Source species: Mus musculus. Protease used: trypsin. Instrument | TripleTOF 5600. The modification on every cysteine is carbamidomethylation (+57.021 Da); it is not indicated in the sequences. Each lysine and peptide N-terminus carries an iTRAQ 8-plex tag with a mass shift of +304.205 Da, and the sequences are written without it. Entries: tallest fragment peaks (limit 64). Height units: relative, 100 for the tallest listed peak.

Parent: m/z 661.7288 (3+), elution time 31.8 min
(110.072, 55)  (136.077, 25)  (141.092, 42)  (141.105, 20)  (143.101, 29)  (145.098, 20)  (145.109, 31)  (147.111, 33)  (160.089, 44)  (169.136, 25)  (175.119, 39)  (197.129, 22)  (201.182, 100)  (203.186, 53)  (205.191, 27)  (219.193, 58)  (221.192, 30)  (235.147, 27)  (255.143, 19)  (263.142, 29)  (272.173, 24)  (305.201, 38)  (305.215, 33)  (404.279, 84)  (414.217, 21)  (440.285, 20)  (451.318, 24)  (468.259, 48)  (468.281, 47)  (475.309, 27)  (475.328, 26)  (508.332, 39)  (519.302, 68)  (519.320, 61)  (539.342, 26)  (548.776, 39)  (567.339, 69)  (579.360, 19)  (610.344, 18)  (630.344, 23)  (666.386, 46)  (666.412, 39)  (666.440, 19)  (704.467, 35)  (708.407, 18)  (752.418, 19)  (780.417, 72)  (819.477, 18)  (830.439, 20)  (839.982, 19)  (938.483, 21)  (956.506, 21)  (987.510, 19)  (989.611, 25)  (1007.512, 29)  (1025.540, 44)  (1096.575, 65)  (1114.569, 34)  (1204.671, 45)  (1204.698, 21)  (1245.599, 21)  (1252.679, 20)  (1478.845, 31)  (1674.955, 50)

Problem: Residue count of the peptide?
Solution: 12 residues long.

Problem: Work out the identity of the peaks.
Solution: Imm-Y (136.08), y1 (175.12), y2-NH3 (255.14), y2 (272.17), tag ion (305.22), a1 (440.29), b1 (468.28), a2 (539.34), b2 (567.34), b3 (666.41), y3 (704.47), y6 (989.61), y8 (1204.70)

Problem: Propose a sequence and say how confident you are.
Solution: YVVISQGLDKPR
Est. probability: 99%
Close rivals: none close

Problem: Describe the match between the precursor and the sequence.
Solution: A theoretical m/z of 661.7331 puts the error at -6.5 ppm.

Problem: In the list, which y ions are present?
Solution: y1, y2, y3, y6 and y8.

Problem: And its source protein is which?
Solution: Prolow-density lipoprotein receptor-related protein 1 (Lrp1, Q91ZX7), residues 2001 to 2012.